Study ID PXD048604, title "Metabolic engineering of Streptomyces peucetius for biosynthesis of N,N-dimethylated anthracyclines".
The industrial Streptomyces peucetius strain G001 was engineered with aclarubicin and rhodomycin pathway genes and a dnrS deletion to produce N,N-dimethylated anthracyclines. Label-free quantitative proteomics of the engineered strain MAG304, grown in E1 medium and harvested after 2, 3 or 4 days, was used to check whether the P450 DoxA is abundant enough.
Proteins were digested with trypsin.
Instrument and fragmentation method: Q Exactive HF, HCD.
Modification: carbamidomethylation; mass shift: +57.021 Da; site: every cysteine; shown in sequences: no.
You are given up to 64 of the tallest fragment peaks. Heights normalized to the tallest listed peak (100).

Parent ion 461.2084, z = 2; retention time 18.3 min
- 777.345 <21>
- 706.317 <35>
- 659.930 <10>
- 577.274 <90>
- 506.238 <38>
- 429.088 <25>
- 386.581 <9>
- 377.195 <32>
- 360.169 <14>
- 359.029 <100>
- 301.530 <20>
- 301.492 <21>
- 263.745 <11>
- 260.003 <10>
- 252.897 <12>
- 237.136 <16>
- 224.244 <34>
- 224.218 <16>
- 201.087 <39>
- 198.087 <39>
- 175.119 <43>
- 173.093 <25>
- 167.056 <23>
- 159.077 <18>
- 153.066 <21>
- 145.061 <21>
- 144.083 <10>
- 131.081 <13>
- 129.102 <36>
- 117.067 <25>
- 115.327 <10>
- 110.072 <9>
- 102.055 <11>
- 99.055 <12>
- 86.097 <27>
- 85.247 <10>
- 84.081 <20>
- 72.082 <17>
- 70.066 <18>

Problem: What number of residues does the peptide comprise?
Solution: 9 residues in total.

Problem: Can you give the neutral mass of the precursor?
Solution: Applying (m/z − 1.00728) × 2 yields 920.402 Da.

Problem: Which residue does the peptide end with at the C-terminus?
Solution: Arginine, R.

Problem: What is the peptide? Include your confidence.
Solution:
#1 GSAEAEAMR - 0.99

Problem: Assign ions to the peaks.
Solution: y5 (577.274); y1 (175.119); b3-H2O (198.087); y4 (506.238); y6 (706.317); y3 (377.195); a2 (117.067); b2 (145.061); y7 (777.345); y3-NH3 (360.169); immonium E (102.055)

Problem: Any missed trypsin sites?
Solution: Missed cleavages: none.

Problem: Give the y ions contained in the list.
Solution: y1, y3, y4, y5, y6 and y7.